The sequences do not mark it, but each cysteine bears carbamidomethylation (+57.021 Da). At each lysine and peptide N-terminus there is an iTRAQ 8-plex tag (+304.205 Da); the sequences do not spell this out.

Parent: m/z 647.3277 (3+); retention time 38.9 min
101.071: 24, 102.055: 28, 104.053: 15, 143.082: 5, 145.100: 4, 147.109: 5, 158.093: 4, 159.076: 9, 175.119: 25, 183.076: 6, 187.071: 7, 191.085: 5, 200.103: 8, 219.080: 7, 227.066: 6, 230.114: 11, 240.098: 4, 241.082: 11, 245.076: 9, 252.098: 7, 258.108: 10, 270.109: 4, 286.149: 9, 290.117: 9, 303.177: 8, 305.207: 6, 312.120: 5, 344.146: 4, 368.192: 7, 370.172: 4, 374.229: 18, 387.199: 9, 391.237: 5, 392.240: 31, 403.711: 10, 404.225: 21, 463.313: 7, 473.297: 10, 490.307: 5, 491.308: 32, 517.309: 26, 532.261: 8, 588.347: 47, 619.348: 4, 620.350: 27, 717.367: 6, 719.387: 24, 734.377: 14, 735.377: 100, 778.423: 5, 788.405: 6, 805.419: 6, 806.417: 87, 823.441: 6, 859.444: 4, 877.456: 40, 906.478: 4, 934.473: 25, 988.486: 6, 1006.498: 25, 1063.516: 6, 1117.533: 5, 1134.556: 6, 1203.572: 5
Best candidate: SVEDAQEASMALTQR
Confidence: secure
Next best: none
Mods: only the fixed ones
Elemental formula: C72[13C]7H134N23[15N]O30S
Theoretical neutral mass: 1938.9624 Da
Backbone bonds with an ion: 14 of 14
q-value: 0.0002
Measured neutral mass: 1938.961 Da
Assignments: 101.071 Q immonium, 102.055 E immonium, 104.053 M immonium, 158.093 y1-NH3+, 159.076 int AS, 175.119 y1+, 187.071 int DA, 191.085 int SM-CO, 200.103 int AQ, 219.080 int SM, 227.066 int ED-H2O, 230.114 int TQ, 240.098 int QE-H2O, 245.076 int ED, 258.108 int QE, 286.149 y2-NH3+, 290.117 int ASM, 303.177 y2+, 344.146 int VED, 387.199 y3-NH3+, 392.240 b1+, 403.711 y7++, 404.225 y3+, 463.313 a2+, 473.297 b2-H2O+, 491.308 b2+, 517.309 y4+, 588.347 y5+, 620.350 b3+, 717.367 b4-H2O+, 719.387 y6+, 735.377 b4+, 778.423 a5+, 788.405 b5-H2O+, 806.417 b5+, 859.444 y8-H2O+, 877.456 y8+, 906.478 a6+, 934.473 b6+, 988.486 y9-H2O+, 1006.498 y9+, 1063.516 b7+, 1117.533 b8-NH3+, 1134.556 b8+, 1203.572 b9-H2O+

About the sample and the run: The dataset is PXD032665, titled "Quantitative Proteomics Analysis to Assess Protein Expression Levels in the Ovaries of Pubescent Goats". Species: Capra hircus. The sample: strain: Anhui white goat; material: ovary; itraq mix: prepubertal and pubertal ovaries. Proteins were digested with trypsin. Mass spectrometer: Q Exactive HF.